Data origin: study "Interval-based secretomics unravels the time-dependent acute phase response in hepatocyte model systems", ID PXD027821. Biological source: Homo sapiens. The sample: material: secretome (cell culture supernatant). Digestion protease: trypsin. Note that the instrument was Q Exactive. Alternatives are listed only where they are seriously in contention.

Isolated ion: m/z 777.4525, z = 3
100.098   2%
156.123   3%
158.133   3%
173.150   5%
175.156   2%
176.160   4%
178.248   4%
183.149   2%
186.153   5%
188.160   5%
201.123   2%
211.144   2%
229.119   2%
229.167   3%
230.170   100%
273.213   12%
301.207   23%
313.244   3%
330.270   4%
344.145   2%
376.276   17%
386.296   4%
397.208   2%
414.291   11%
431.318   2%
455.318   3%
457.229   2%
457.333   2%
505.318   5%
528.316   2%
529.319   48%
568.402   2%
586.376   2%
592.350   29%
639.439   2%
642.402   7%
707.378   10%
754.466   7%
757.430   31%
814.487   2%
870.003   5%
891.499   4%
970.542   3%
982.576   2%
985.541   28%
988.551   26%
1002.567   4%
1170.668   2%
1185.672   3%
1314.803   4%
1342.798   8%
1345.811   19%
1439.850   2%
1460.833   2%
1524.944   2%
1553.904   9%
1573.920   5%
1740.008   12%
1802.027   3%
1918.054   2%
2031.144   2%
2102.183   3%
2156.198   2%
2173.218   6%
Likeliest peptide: [TMT6plex]-ALDIDLDK[TMT6plex]PLADSEK[TMT6plex], 99%
Mods: a TMT 6/10/11-plex tag on the N-terminus, a TMT 6/10/11-plex tag on K8 and a TMT 6/10/11-plex tag on K15
Elemental formula: C95[13C]12H179N20[15N]3O33
Mass error: +0.3 ppm
Explained intensity: 80%
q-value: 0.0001
Protein: AP-3 complex subunit delta-1 (AP3D1, O14617)
Location: 801-815
Species: Homo sapiens
Neutral mass: 2329.336 Da
Residues the ladder does not order: L10-A11
Ion assignments: 183.149 [PL-CO internal], 201.123 [LD-CO internal], 211.144 [PL internal], 229.119 [LD internal], 230.170 [tag ion], 273.213 [a1], 301.207 [b1], 344.145 [DID internal], 376.276 [y1], 386.296 [a2], 397.208 [PLAD internal], 414.291 [b2], 455.318 [K[TMT6plex]P internal], 457.229 [LDID internal], 505.318 [y2], 529.319 [b3], 568.402 [K[TMT6plex]PL internal], 586.376 [LDK[TMT6plex] internal], 592.350 [y3], 639.439 [K[TMT6plex]PLA internal], 642.402 [b4], 707.378 [y4], 757.430 [b5], 870.003 [b12++], 891.499 [y6], 970.542 [y7-H2O], 985.541 [b7], 988.551 [y7], 1314.803 [a8], 1342.798 [b8], 1345.811 [y8], 1439.850 [b9], 1460.833 [y9], 1573.920 [y10], 1802.027 [y12]